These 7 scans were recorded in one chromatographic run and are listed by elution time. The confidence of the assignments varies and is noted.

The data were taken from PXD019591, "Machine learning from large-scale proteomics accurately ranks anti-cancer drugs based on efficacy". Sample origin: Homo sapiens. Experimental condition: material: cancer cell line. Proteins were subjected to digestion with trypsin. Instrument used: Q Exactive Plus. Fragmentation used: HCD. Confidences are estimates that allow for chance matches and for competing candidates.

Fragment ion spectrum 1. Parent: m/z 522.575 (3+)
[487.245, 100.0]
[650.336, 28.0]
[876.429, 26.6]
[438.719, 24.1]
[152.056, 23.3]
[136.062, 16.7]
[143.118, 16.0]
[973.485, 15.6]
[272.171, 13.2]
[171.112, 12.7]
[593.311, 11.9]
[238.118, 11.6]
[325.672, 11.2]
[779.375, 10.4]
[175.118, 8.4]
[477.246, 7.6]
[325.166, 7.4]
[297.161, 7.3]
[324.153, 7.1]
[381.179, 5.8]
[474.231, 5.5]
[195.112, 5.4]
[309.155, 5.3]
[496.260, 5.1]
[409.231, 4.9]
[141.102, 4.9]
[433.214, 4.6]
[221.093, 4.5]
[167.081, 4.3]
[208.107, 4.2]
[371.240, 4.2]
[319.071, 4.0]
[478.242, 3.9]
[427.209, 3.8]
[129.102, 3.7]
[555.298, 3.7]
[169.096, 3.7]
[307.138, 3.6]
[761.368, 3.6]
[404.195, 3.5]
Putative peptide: VASS[+79.9663]PAPPEGPSHPR [80%]; or VAS[+79.9663]SPAPPEGPSHPR [15%]
Observed mass: 1564.703 Da
Assigned peaks (first sequence):
175.12: y1
272.17: y2
409.23: y3
496.26: y4
593.31: y5
297.16: y5(2+)
650.34: y6
325.67: y6(2+)
779.38: y7
876.43: y8
438.72: y8(2+)
973.49: y9
487.25: y9(2+)
171.11: b2
761.37: y7-H2O
478.24: y9-H2O(2+)
143.12: a2
141.10: internal-PA-CO
169.10: internal-PA
195.11: internal-PP
324.15: internal-PPE

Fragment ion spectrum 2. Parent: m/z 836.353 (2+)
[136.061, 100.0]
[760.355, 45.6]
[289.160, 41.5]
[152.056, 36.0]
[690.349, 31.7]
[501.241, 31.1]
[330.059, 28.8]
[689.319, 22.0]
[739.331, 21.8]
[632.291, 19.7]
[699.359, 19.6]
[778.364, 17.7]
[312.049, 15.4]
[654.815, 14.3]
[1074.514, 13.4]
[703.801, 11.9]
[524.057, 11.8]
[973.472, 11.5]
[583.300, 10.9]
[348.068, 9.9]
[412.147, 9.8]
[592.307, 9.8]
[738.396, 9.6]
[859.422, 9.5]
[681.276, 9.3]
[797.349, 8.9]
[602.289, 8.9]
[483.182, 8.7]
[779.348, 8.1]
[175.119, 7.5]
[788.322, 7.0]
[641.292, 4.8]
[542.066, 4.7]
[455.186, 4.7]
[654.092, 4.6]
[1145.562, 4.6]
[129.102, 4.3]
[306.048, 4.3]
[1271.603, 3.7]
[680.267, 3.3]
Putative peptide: QSSGS[+79.9663]ATNVASTPDNR [45%]; or QSS[+79.9663]GSATNVASTPDNR [25%]; or QS[+79.9663]SGSATNVASTPDNR [25%]
Observed mass: 1670.691 Da
Assigned peaks (first sequence):
175.12: y1
289.16: y2
501.24: y4
602.29: y5
689.32: y6
760.36: y7
859.42: y8
973.47: y9
1074.51: y10
1145.56: y11
1271.60: y13-H3PO4

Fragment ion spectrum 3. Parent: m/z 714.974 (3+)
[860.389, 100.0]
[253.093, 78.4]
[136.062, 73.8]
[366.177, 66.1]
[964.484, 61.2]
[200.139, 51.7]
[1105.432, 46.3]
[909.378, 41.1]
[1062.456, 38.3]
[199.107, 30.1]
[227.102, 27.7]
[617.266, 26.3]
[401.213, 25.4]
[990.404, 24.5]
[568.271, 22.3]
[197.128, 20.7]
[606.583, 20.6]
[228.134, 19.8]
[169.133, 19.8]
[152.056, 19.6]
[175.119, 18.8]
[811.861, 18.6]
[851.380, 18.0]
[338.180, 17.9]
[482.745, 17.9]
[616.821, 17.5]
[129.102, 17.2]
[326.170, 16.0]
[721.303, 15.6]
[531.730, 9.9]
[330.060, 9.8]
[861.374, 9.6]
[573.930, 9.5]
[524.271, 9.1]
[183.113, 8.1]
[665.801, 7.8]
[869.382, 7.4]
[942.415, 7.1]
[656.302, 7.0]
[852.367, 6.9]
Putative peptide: VPEPPSSHSQGSGPSSGS[+79.9663]PER [45%]; or VPEPPSSHSQGSGPS[+79.9663]SGSPER [15%]; or VPEPPSSHSQGSGPSS[+79.9663]GSPER [15%]; or VPEPPSSHSQGS[+79.9663]GPSSGSPER [10%]; or something unlisted [15%]
Observed mass: 2141.900 Da
Assigned peaks (first sequence):
175.12: y1
401.21: y3
909.38: y18(2+)
606.58: y18(3+)
197.13: b2
326.17: b3
811.86: y17-H3PO4(2+)
860.39: y18-H3PO4(2+)
169.13: a2

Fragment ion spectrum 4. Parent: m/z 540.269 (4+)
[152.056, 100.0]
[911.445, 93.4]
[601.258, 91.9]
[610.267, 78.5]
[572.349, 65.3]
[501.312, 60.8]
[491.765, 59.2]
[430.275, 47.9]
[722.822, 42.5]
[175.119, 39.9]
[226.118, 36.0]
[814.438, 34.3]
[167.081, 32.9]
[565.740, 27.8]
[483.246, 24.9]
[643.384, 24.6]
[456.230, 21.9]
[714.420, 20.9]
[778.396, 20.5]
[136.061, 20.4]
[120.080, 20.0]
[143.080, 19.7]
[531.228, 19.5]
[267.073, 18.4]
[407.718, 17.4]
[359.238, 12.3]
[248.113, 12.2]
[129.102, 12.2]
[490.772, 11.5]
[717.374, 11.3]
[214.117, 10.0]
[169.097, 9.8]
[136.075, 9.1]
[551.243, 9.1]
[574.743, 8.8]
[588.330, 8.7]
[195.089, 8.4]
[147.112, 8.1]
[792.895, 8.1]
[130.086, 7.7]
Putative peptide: HGAPS[+79.9663]PSHPISAPQAAAAAALR [80%]; or HGAPSPS[+79.9663]HPISAPQAAAAAALR [20%]
Observed mass: 2157.047 Da
Assigned peaks (first sequence):
175.12: y1
359.24: y3
430.28: y4
501.31: y5
572.35: y6
643.38: y7
714.42: y8
195.09: b2
531.23: b10(2+)
574.74: b11(2+)
610.27: b12(2+)
722.82: b14(2+)
248.11: b3-H2O
565.74: b11-H2O(2+)
601.26: b12-H2O(2+)
143.08: internal-AA
169.10: internal-AP
214.12: internal-AAA
226.12: internal-PQ

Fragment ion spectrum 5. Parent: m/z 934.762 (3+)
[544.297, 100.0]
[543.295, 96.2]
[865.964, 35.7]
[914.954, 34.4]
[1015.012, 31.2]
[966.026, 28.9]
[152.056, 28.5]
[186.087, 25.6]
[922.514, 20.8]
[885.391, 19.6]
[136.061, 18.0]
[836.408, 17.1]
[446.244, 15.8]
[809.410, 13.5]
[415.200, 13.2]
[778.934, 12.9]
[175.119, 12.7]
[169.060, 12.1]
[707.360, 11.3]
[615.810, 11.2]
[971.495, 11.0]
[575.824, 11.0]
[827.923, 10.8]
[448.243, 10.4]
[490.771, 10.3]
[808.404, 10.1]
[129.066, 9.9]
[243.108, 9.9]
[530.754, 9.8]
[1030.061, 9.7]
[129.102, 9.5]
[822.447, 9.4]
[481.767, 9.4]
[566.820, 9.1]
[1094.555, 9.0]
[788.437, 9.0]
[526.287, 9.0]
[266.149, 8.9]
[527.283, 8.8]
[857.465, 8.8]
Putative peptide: AGMSSNQSISSPVLDAVPRT[+79.9663]PS[+79.9663]RER [70%]; or AGMSSNQSISS[+79.9663]PVLDAVPRT[+79.9663]PSRER [10%]; or something unlisted [20%]
Observed mass: 2801.264 Da
Assigned peaks (first sequence):
175.12: y1
129.07: b2
530.75: y8-H3PO4(2+)
615.81: y10-H3PO4(2+)
827.92: y14-H3PO4(2+)
914.95: y16-H3PO4(2+)
971.50: y17-H3PO4(2+)
1015.01: y18-H3PO4(2+)

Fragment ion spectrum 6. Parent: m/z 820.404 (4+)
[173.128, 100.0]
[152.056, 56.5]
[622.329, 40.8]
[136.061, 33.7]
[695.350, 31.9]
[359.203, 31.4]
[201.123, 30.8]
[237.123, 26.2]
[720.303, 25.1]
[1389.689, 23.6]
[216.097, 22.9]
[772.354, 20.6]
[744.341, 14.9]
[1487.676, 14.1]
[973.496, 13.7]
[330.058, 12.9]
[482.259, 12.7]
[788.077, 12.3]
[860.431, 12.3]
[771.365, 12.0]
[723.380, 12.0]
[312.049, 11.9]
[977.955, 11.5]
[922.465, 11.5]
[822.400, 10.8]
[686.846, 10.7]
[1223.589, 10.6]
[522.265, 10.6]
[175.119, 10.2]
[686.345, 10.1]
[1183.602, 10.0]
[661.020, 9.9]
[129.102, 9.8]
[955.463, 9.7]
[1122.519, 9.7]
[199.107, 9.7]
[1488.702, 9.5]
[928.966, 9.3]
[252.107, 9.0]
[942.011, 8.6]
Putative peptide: SLSQGTQLPSHVTPTTGVPTMSLHTPPS[+79.9663]PSR [90%]
Observed mass: 3277.587 Da; Residues whose order the peaks leave open: S1-L2, S3-V18, P19-T25, P26-S28, P29-S30
Assigned peaks:
175.12: y1
359.20: y3
720.30: y6
1487.68: y13
744.34: y13(2+)
201.12: b2
622.33: y6-H3PO4
723.38: y7-H3PO4
860.43: y8-H3PO4
1389.69: y13-H3PO4
695.35: y13-H3PO4(2+)
973.50: y19-H3PO4(2+)
1183.60: y23-H3PO4(2+)
1223.59: y23-H2O(2+)
173.13: a2
199.11: internal-TP
216.10: internal-SQ
522.27: internal-PSHVT

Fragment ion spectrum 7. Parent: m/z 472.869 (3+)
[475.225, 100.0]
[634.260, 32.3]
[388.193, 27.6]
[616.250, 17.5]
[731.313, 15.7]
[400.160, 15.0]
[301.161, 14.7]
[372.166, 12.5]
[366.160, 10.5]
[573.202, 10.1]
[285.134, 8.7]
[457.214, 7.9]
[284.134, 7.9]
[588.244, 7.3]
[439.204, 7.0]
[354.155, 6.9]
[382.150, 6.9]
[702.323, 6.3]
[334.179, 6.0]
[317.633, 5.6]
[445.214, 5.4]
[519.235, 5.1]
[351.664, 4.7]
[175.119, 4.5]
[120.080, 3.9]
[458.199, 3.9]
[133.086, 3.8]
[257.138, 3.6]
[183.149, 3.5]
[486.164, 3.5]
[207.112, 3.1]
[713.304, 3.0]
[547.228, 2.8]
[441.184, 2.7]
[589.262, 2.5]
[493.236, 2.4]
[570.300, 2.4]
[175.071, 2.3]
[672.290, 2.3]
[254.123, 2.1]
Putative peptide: SFHFDPLSSGS[+79.9663]R [90%]; or SFHFDPLSS[+79.9663]GSR [10%]
Observed mass: 1415.585 Da; Residues whose order the peaks leave open: S1-H3, S8-S11
Assigned peaks (first sequence):
175.12: y1
573.20: y5
372.17: b3
519.24: b4
634.26: b5
317.63: b5(2+)
731.31: b6
366.16: b6(2+)
301.16: y3-H3PO4
388.19: y4-H3PO4
475.23: y5-H3PO4
354.16: b3-H2O
616.25: b5-H2O
713.30: b6-H2O
457.21: b8-H2O(2+)
207.11: a2
175.07: internal-SS
257.14: internal-FH-CO
285.13: internal-FH
400.16: internal-HFD
547.23: internal-FHFD
120.08: imm. F